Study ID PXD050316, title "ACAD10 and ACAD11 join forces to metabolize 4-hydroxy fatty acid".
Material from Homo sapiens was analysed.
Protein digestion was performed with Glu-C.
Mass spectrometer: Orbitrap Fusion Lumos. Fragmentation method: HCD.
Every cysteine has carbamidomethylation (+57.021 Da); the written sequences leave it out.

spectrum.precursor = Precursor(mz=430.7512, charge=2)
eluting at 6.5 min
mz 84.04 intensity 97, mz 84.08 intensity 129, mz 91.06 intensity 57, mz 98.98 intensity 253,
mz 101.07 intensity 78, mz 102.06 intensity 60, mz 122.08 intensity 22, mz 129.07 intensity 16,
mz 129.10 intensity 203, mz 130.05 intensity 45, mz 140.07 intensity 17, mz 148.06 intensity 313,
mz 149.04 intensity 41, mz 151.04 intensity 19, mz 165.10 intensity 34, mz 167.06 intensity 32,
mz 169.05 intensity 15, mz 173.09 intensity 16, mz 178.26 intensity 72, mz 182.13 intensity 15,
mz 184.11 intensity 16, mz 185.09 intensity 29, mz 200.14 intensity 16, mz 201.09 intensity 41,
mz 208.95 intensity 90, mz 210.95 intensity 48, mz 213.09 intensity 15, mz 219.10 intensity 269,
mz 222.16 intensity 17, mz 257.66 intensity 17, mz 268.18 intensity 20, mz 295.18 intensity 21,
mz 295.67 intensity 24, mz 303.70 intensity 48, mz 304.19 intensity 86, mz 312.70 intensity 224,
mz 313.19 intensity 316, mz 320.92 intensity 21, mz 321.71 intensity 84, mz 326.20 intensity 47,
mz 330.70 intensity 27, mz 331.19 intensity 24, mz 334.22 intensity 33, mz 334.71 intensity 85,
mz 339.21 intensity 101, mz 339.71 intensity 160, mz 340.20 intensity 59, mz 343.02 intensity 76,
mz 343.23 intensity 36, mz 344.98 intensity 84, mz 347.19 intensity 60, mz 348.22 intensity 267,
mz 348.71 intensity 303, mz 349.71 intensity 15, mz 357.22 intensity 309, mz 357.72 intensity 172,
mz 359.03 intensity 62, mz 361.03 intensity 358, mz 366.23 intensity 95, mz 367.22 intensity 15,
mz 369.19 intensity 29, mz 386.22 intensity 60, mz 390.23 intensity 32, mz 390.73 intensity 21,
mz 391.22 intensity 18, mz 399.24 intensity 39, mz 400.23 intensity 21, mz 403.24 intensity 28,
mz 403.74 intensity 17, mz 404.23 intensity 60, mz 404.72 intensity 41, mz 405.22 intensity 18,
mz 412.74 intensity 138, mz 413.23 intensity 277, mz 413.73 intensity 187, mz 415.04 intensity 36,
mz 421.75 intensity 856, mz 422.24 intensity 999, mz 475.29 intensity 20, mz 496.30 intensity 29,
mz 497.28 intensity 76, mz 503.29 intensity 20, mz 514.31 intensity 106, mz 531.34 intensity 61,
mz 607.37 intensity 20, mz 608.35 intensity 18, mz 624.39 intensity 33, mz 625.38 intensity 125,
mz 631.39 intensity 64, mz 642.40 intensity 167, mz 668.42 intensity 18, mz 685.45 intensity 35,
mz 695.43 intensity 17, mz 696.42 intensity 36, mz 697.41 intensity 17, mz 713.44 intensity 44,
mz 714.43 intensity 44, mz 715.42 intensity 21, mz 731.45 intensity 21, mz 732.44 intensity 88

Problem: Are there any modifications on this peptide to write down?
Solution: None to report.

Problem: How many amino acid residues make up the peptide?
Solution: Residues: 7.

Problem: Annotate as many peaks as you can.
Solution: imm(E-H2O) at 84.04, imm(K-NH3) at 84.08, a1 at 101.07, imm(E) at 102.06, y1-H2O at 130.05, y1 at 148.06, internal KA at 200.14, y2-H2O at 201.09, b2-NH3 at 213.09, y2 at 219.10, b4++ at 257.66, b5-H2O++ at 312.70, b5-NH3++ at 313.19, b5++ at 321.71, y3 at 347.19, b6-H2O++ at 348.22, b6-NH3++ at 348.71, b6++ at 357.22, y6-H2O++ at 357.72, b3-NH3 at 369.19, b3 at 386.22, precursor-H2O++ at 421.75, precursor-NH3++ at 422.24, y4 at 475.29, b4-H2O at 496.30, b4-NH3 at 497.28, b4 at 514.31, b5-H2O at 624.39, b5-NH3 at 625.38, y5 at 631.39, b5 at 642.40, a6 at 685.45, b6-H2O at 695.43, b6-NH3 at 696.42, b6 at 713.44, y6-H2O at 714.43, y6 at 732.44

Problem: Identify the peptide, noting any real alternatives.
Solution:
1. QTRKKAE (confidence 99%)

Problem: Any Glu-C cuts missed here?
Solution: Zero.